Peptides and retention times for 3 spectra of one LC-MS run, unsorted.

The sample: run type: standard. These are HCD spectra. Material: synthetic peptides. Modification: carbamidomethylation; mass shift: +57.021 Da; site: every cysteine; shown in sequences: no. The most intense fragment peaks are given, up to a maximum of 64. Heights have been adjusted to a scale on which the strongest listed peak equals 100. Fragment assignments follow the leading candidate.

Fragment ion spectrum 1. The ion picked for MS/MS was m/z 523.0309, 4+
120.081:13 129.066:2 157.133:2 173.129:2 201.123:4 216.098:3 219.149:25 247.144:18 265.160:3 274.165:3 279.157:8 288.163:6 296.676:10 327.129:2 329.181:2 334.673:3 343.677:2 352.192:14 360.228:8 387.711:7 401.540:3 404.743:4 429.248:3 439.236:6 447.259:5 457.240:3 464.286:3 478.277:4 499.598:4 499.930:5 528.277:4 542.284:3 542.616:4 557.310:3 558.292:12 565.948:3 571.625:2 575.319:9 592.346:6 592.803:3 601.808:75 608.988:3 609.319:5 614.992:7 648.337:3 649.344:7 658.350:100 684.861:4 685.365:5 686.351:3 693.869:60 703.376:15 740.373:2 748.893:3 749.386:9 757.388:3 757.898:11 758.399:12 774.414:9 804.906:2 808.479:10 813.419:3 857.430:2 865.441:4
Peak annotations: 808.48 = y_7+, 404.74 = y_7++, 478.28 = y_8++, 558.29 = y_9++, 601.81 = y_10++, 401.54 = y_10+++, 658.35 = y_11++, 439.24 = y_11+++, 693.87 = y_12++, 757.90 = y_13++, 865.44 = y_15++, 614.99 = y_16+++, 247.14 = b_2+, 360.23 = b_3+, 447.26 = b_4+, 575.32 = b_5+, 703.38 = b_6+, 774.41 = b_7+, 648.34 = b_17+++, 592.80 = y_10-H2O++, 649.34 = y_11-H2O++, 684.86 = y_12-H2O++, 748.89 = y_13-H2O++, 749.39 = y_13-NH3++, 813.42 = y_14-NH3++, 429.25 = b_4-H2O+, 557.31 = b_5-H2O+, 685.37 = b_6-H2O+, 686.35 = b_6-NH3+, 757.39 = b_7-NH3+, 219.15 = a_2+, 173.13 = internal LS-CO, 201.12 = internal LS, 216.10 = internal SQ, 329.18 = internal LSQ, 457.24 = internal LSQQ, 120.08 = immonium F, 758.40 = y_13++ 13C
Possible peptides: {"FVLSQQALSCFPHTRLGK": "99%"}
Elution time: 39.4 minutes

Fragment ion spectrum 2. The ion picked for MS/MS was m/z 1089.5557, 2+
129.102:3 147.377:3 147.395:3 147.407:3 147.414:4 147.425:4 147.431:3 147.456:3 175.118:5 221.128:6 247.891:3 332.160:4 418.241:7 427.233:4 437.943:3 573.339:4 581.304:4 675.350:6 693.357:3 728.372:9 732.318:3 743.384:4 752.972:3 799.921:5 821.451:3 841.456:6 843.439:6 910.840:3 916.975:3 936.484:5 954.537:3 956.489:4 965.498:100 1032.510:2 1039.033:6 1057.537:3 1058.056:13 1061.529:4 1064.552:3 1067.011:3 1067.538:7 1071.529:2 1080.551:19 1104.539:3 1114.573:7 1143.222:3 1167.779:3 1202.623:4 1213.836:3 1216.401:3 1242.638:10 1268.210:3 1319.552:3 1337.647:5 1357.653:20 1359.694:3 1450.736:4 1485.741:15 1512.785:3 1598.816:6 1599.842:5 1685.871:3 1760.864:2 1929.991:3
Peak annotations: 175.12 = y_1+, 418.24 = y_4+, 581.30 = y_5+, 728.37 = y_6+, 841.46 = y_7+, 954.54 = y_8+, 1114.57 = y_9+, 1242.64 = y_10+, 1357.65 = y_11+, 1485.74 = y_12+, 743.38 = y_12++, 1598.82 = y_13+, 799.92 = y_13++, 1685.87 = y_14+, 843.44 = y_14++, 916.98 = y_15++, 1929.99 = y_16+, 965.50 = y_16++, 1039.03 = y_17++, 693.36 = b_6+, 821.45 = b_7+, 936.48 = b_8+, 1064.55 = b_9+, 1337.65 = b_11+, 1450.74 = b_12+, 1760.86 = b_14+, 956.49 = y_16-H2O++, 675.35 = b_6-H2O+, 221.13 = a_2+, 1080.55 = precursor-H2O++, 332.16 = internal PFS, 573.34 = internal PFSIK
Possible peptides: {"TFPFSIKDQCIIFYSGVR": "99%"}
Elution time: 50.4 minutes

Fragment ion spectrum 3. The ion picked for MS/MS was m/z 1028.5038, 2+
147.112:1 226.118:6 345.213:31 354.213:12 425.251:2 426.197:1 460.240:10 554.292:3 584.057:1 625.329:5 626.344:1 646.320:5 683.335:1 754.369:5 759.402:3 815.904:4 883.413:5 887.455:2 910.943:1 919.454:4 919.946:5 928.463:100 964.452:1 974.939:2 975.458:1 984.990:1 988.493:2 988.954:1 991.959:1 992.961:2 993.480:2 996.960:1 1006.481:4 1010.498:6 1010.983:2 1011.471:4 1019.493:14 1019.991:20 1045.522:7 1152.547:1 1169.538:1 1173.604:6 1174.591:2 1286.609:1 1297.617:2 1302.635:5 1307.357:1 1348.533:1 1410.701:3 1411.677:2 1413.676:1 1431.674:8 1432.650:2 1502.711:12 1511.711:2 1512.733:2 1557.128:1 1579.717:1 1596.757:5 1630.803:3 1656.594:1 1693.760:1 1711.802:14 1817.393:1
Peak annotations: 147.11 = y_1+, 345.21 = y_3+, 460.24 = y_4+, 646.32 = y_5+, 759.40 = y_6+, 887.46 = y_7+, 988.49 = y_8+, 1045.52 = y_9+, 1173.60 = y_10+, 1302.64 = y_11+, 1431.67 = y_12+, 1502.71 = y_13+, 1630.80 = y_14+, 815.90 = y_14++, 928.46 = y_16++, 426.20 = b_4+, 554.29 = b_5+, 625.33 = b_6+, 754.37 = b_7+, 883.41 = b_8+, 1011.47 = b_9+, 1169.54 = b_11+, 1297.62 = b_12+, 1410.70 = b_13+, 1596.76 = b_14+, 1711.80 = b_15+, 1413.68 = y_12-H2O+, 919.45 = y_16-H2O++, 919.95 = y_16-NH3++, 1579.72 = b_14-NH3+, 1693.76 = b_15-H2O+, 1019.49 = precursor-H2O++, 1019.99 = precursor-NH3++, 226.12 = internal PQ, 354.21 = internal PQK, 425.25 = internal PQKA, 683.34 = internal PQKAEE
Possible peptides: {"AEPQKAEEQGTQLWDPTK": "99%"}
Elution time: 30.0 minutes